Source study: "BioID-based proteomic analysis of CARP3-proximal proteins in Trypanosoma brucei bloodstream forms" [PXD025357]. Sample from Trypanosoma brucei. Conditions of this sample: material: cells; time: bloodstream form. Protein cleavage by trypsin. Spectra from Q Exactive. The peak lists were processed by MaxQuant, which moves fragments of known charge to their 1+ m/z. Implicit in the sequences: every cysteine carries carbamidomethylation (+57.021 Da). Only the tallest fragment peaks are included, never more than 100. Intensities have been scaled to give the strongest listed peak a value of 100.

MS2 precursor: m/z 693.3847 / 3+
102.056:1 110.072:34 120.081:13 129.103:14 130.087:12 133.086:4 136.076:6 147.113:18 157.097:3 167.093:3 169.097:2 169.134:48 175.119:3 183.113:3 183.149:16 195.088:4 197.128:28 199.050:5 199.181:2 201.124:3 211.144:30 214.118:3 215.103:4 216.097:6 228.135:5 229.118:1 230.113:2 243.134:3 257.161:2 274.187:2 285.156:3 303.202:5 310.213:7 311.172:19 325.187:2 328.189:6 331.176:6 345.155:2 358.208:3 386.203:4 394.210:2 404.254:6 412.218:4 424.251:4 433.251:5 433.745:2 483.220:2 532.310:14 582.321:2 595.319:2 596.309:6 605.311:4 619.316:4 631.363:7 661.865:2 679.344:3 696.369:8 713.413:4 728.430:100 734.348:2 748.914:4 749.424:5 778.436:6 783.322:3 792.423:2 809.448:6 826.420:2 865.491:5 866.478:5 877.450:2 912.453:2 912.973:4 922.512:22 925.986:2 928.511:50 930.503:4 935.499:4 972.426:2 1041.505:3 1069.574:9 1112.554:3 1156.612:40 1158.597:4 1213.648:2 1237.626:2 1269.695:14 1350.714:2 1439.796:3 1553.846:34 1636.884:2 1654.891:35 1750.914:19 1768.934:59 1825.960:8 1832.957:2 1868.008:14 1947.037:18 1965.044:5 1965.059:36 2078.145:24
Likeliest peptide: IPVNTGGGLLSFGHPVGATGVK - secure, 99%
Mods: none | Bond coverage: 19 of 21 | Taxon: Trypanosoma brucei | Observed mass: 2077.132 Da | Order not fixed by the main ion series: P15-V16, G17-A18
Identified fragments:
147.113	y1
303.202	y3
404.254	y4
532.310	y6
728.430	y8
865.491	y9
433.251	y9²⁺
922.512	y10
1069.574	y11
1156.612	y12
1269.695	y13
1439.796	y15
748.914	y16²⁺
1553.846	y17
1654.891	y18
1768.934	y19
1868.008	y20
1965.059	y21
211.144	b2
310.213	b3
424.251	b4
582.321	b6
696.369	b8
809.448	b9
1213.648	b13
1350.714	b14
1832.957	b20
129.103	y1-H2O
130.087	y1-NH3
1636.884	y18-H2O
1750.914	y19-H2O
925.986	y20-NH3²⁺
1947.037	y21-H2O
679.344	b8-NH3
792.423	b9-NH3
183.149	a2
2078.145	parent
157.097	VG internal
167.093	GH-CO internal
169.134	PV-CO internal
183.113	LS-H2O internal
195.088	GH internal
197.128	PV internal
201.124	LS internal
214.118	VN internal
216.097	NT internal
228.135	GGL internal
230.113	GAT internal
285.156	GGGL internal
311.172	PVN internal
325.187	PVGA internal
412.218	PVNT internal
110.072	immonium H
120.081	immonium F